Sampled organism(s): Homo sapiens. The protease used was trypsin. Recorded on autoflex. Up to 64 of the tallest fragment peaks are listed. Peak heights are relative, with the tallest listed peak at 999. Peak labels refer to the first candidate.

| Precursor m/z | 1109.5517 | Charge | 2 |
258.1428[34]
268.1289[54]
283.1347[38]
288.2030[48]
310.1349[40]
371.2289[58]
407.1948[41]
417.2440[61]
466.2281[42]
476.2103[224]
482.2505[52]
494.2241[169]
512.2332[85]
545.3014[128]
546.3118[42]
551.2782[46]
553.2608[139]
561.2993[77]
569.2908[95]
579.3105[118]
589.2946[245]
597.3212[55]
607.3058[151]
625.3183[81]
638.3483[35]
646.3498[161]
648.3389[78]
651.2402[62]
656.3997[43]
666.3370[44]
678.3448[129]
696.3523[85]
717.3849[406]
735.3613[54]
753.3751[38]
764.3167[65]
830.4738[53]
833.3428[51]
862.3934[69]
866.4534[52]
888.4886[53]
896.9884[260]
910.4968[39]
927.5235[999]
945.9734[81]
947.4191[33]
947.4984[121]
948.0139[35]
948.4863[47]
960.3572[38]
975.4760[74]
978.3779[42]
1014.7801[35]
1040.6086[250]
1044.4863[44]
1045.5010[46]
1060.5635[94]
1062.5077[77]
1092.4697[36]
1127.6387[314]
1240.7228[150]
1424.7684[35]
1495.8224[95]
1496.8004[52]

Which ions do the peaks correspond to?
288.20 y2; 417.24 y3; 545.30 y4; 646.35 y5; 717.38 y6; 830.47 y7; 927.52 y8; 1040.61 y9; 1127.64 y10; 1240.72 y11; 945.97 y17 2+; 512.23 b5; 625.32 b6; 696.35 b7; 978.38 b9; 910.50 y8-NH3; 1424.77 y13-H3PO4; 1495.82 y14-H3PO4; 896.99 y17-H3PO4 2+; 310.13 b3-H2O; 407.19 b4-H2O; 494.22 b5-H2O; 607.31 b6-H2O; 678.34 b7-H2O; 960.36 b9-H2O; 597.32 a6; 1060.56 prec-H3PO4 2+; 651.24 int PSIAS[+79.9663]D

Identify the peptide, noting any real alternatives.
  EPTPSIAS[+79.9663]DISLPIATQELR (confident)

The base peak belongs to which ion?
It is y8 at m/z 927.5235: the last 8 residues (PIATQELR), charge 1+.

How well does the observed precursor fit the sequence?
Taking 1109.5538 as the calculated m/z, the error equals -1.9 ppm.

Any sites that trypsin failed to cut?
It has none.

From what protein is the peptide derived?
Extended synaptotagmin-2 (ESYT2, A0FGR8), residues 751 to 770.